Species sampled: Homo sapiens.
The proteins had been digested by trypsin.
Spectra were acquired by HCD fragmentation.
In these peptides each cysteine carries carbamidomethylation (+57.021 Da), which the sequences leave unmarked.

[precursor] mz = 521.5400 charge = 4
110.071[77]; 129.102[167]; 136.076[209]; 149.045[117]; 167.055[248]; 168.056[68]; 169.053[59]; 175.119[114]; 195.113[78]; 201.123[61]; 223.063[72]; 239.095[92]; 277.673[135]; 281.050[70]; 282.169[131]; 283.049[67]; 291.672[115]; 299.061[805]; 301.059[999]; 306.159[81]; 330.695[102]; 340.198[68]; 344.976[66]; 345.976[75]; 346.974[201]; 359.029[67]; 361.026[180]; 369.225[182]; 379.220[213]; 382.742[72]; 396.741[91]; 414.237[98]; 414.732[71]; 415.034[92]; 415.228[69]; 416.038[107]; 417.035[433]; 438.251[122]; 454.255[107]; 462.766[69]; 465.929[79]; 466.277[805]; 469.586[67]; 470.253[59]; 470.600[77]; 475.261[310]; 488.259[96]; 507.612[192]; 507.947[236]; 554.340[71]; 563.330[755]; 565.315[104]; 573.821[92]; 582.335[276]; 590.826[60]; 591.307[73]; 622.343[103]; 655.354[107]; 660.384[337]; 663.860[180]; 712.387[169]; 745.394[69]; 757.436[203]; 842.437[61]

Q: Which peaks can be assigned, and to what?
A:
175.119 y1 +R
369.225 y3 +PP
466.277 y4 +P
563.330 y5 +P
282.169 y5²⁺
660.384 y6 +P
330.695 y6²⁺
757.436 y7 +P
379.220 y7²⁺
582.335 b5
291.672 b5²⁺
340.198 b6²⁺ +P
396.741 b7²⁺ +L
454.255 b8²⁺ +D
663.860 b11²⁺ +KYQ
712.387 b12²⁺ +P
475.261 b12³⁺
507.612 b13³⁺ +P
565.315 b5-NH3
590.826 b10-H2O²⁺
655.354 b11-NH3²⁺
554.340 a5
195.113 internal PP
136.076 immonium Y
507.947 b13³⁺ iso1

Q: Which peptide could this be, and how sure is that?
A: KREPAPLDKYQPPPPPPR
Est. probability: 0.99

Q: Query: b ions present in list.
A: b5, b6, b7, b8, b11, b12 and b13.